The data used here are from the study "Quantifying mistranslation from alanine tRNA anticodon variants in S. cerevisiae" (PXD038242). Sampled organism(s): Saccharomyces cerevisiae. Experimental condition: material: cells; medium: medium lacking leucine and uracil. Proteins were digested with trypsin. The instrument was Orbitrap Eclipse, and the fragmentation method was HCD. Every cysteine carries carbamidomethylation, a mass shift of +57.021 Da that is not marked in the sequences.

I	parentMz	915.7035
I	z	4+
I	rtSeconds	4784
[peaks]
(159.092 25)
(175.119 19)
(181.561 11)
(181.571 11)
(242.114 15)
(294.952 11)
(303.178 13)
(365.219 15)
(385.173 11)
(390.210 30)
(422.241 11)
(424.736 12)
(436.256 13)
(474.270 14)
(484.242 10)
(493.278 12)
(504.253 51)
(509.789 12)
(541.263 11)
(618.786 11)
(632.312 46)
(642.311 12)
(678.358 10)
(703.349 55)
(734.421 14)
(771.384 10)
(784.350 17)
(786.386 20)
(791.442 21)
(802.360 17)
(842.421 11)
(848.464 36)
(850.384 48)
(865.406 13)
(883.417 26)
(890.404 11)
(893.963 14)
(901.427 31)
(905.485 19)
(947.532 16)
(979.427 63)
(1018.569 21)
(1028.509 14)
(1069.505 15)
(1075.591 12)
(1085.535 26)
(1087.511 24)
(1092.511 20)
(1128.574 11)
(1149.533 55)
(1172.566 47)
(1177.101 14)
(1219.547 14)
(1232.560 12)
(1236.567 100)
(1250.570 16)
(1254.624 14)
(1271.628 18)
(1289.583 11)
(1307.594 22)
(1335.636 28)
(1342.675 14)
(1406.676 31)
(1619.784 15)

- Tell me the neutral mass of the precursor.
  It is 3658.785 Da, since (m/z − 1.00728) × 4 gives that value.

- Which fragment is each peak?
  {"159.092": "Imm-W", "175.119": "y1", "242.114": "b3-18", "303.178": "y2", "365.219": "PPK[Acetyl] internal", "385.173": "PSEA internal", "390.210": "y3", "422.241": "GPPK[Acetyl] internal", "436.256": "PPK[Acetyl]A internal", "484.242": "PSEAV internal", "504.253": "y4", "618.786": "y11(2+)", "632.312": "y5", "703.349": "y6", "784.350": "b9-18", "786.386": "y7-64", "802.360": "b9", "850.384": "y7", "883.417": "b10-18", "901.427": "b10", "979.427": "y8", "1028.509": "y9-64", "1069.505": "b11-18", "1085.535": "y10-64", "1087.511": "b11", "1092.511": "y9", "1128.574": "y22(2+)", "1149.533": "y10", "1172.566": "y11-64", "1177.101": "y23(2+)", "1219.547": "y11-17", "1232.560": "b12-18", "1236.567": "y11", "1250.570": "b12", "1271.628": "y12-64", "1289.583": "b13-18", "1307.594": "b13", "1335.636": "y12", "1342.675": "y13-64", "1406.676": "y13", "1619.784": "y16"}

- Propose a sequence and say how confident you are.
  1. STATGPSEAVWYGPPK[Acetyl]AANLGGVAVSGLEM[Oxidation]AQNSQR [99%]

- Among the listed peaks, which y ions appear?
  y1, y2, y3, y4, y5, y6, y7, y8, y9, y10, y11, y12, y13, y16, y22 and y23.